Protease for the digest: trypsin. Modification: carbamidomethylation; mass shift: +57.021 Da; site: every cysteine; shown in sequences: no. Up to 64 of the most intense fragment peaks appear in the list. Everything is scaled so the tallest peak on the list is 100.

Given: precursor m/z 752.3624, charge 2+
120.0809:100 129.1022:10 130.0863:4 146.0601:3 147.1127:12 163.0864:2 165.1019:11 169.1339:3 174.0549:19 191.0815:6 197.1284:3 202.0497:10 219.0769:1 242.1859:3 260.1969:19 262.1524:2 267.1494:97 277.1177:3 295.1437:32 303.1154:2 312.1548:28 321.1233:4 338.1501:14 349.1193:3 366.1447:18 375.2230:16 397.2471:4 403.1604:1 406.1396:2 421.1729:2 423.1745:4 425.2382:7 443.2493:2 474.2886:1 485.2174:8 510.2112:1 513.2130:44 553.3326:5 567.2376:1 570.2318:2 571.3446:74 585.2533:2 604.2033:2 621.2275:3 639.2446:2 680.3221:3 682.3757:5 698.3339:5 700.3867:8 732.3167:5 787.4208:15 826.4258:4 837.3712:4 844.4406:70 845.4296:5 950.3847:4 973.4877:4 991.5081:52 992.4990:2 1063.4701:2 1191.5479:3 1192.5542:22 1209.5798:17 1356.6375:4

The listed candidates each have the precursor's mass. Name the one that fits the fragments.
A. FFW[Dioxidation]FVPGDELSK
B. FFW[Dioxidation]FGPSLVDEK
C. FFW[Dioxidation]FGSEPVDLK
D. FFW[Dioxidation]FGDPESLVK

C, i.e. FFW[Dioxidation]FGSEPVDLK. The number of matched b and y ions is 7 for A, 8 for B, 13 for C and 8 for D.

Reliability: 0.90
Annotation: imm F = 120.0809; y1-H2O = 129.1022; y1-NH3 = 130.0863; y1 = 147.1127; int PV-CO = 169.1339; int PV = 197.1284; y2-H2O = 242.1859; y2 = 260.1969; a2 = 267.1494; b2 = 295.1437; int PVD = 312.1548; int FW[Dioxidation]-CO = 338.1501; int FW[Dioxidation] = 366.1447; y3 = 375.2230; int FGSE = 421.1729; int PVDL = 425.2382; y4 = 474.2886; a3 = 485.2174; b3 = 513.2130; y5-H2O = 553.3326; int FW[Dioxidation]FG = 570.2318; y5 = 571.3446; y6-H2O = 682.3757; y6 = 700.3867; y7 = 787.4208; y8-H2O = 826.4258; y8 = 844.4406; y9 = 991.5081; y10-NH3 = 1192.5542; y10 = 1209.5798; y11 = 1356.6375